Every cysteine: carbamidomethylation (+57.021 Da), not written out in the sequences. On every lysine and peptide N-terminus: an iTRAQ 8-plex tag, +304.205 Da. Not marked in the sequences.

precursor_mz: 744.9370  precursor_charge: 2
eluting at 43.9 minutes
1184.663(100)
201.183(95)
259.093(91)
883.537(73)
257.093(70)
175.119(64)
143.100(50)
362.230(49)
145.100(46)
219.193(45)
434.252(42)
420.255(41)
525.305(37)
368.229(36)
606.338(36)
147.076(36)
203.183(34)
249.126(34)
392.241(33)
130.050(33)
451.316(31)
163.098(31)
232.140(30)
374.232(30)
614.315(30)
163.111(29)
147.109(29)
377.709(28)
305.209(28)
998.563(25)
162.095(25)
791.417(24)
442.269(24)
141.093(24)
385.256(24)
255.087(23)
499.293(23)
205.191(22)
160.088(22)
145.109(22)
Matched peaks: 175.119: y1+, 385.256: y3+, 883.537: y8+, 442.269: y8++, 998.563: y9+, 392.241: b1+, 606.338: b3+, 791.417: b5+, 368.229: y3-NH3+
Interpretation: SVDANVLTPIR, almost certain, 99%
Calculated mass: 1487.8614 Da
Precursor error: -1.3 ppm
Source protein: Podocan (PODN, Q7Z5L7)
Position in protein: 323-333
Species: Homo sapiens
Residues whose order the peaks leave open: A4-N5, V6-T8, P9-I10

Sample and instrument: The biological source of the sample is Homo sapiens. Sample details: material: uterosacral ligament connective tissue. Enzyme: trypsin. Acquired on Q Exactive.